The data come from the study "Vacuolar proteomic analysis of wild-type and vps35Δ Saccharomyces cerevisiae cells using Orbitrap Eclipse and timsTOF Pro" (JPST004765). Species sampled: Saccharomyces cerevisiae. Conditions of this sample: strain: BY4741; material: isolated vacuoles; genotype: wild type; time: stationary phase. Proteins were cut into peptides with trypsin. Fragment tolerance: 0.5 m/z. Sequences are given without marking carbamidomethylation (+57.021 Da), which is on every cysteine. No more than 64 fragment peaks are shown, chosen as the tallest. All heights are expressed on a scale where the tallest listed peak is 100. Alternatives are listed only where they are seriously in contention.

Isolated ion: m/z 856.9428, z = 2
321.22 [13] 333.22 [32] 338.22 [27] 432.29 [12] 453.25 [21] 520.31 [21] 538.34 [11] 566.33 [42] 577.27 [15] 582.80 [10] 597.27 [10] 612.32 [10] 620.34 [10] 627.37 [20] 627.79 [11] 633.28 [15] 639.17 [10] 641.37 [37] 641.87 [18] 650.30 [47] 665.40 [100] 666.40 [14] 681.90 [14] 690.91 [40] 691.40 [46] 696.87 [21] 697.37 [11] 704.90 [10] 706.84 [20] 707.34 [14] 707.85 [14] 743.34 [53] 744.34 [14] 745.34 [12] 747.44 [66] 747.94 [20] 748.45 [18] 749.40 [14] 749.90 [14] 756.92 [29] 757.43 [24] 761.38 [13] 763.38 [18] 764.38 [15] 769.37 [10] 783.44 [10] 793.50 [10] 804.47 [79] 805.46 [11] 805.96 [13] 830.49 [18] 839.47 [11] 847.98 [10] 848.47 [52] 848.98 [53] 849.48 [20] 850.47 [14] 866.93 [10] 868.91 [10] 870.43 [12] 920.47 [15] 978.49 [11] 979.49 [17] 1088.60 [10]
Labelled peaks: y3 333.22 | y4 432.29 | y8 920.47 | y13²⁺ 756.92 | b3 338.22 | b4 453.25 | b5 566.33 | b6 665.40 | b7 793.50 | b11²⁺ 641.37 | b12²⁺ 690.91 | b13²⁺ 747.44 | a5 538.34 | b14²⁺ or y14-H2O²⁺ 804.47 | p-H2O²⁺ 847.98 | b6 13C 666.40
Proposed sequence: SLHDIVKPEDFVLNS
Certainty: firm, 99%
Formula: C77H121N19O25
Calculated mass: 1711.8781 Da
Matched intensity: 39%
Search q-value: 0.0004
Order not shown by the fragments: S1-L2, P8-F11, N14-S15